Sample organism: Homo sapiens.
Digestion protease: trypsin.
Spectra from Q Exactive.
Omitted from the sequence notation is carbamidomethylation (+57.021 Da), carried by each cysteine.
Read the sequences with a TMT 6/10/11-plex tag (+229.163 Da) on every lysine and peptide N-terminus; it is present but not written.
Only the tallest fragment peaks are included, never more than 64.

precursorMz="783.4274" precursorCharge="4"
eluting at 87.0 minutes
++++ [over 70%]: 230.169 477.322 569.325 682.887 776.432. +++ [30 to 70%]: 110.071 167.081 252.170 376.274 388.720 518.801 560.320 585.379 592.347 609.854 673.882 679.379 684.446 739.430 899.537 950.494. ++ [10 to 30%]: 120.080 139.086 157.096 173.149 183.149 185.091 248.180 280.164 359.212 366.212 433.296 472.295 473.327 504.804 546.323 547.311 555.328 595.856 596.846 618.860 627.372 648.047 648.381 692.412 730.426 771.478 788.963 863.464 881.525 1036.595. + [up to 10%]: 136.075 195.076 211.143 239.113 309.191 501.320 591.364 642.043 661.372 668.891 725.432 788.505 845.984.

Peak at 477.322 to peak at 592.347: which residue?
The residue mass of aspartate (D) is 115.027, which matches the gap of 115.025.

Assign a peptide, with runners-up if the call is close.
ELLVSQHTVQLVGGLS(+79.97)PLSSPSDTK (confident, 98%)

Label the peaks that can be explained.
682.887: b10++ | 776.432: y5 | 477.322: y2 | 230.169: intact tag | 569.325: b8++ | 679.379: y4 | 110.071: imm(H) | 739.430: b11++ | 560.320: b8-H2O++ | 376.274: y1 | 609.854: b9-H2O++ | 585.379: b3 | 899.537: b6 | 388.720: y5++ | 518.801: b7++ | 592.347: y3 | 684.446: b4 | 950.494: y7 | 673.882: b10-H2O++ | 167.081: internal SP-H2O | 863.464: y6 | 618.860: b9++ | 881.525: b6-H2O | 183.149: internal PL-CO | 157.096: internal VG | 185.091: internal SP | 472.295: b2 | 771.478: b5 | 788.963: b12++ | 359.212: b1 | 730.426: b11-H2O++ | 1036.595: b7 | 211.143: internal PL | 845.984: b14++ | 239.113: internal HT | 661.372: y4-H2O

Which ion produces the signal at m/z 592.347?
The identity of the m/z 592.347 peak is y3: the last 3 residues (DTK), charge 1+.